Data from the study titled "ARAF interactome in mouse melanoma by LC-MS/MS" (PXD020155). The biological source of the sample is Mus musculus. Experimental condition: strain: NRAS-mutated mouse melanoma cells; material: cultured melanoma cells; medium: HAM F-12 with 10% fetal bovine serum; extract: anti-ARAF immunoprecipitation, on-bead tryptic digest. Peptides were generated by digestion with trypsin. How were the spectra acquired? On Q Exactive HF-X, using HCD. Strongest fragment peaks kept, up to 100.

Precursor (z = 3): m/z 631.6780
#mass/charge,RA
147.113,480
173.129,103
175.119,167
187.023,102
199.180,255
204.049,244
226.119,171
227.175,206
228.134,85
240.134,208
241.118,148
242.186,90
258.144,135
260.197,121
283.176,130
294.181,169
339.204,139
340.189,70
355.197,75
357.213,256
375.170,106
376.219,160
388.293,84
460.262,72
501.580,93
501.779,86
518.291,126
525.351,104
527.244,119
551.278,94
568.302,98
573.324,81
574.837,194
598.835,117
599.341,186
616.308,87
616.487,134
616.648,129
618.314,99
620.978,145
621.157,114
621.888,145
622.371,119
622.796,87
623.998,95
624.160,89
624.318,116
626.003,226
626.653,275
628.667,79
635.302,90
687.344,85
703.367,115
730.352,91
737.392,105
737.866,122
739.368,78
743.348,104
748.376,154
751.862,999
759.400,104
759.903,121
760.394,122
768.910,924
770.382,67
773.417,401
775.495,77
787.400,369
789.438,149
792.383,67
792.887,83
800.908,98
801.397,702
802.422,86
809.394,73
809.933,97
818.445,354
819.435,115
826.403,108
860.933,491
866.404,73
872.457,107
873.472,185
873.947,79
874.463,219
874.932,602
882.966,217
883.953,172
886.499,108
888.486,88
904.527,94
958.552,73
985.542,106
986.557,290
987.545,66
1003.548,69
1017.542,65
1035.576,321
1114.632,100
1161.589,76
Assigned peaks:
147.11 → y1
240.13 → b2-H2O
241.12 → b2-NH3
258.14 → b2
339.20 → b3-H2O
340.19 → b3-NH3
357.21 → b3
376.22 → y3
573.32 → b10++
626.00 → precursor-NH3+++
635.30 → y6
748.38 → y7
759.40 → b14++
759.90 → y14-H2O++
760.39 → y14-NH3++
768.91 → y14++
809.93 → b15++
818.45 → y15++
882.97 → y16++
Likeliest peptide: KEVPIHRVADISGDTQK - confident
Modifications: none
Monoisotopic mass: 1892.0116 Da
Error: +0.3 ppm
Intensity explained: 25%
Bonds covered: 8 of 16
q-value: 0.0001
Protein match: Staphylococcal nuclease domain-containing protein 1 (Snd1, Q78PY7)
Residues: 497-513
Taxon: Mus musculus
Observed mass: 1892.012 Da
Stretches of unproven order: P4-D10, S12-D14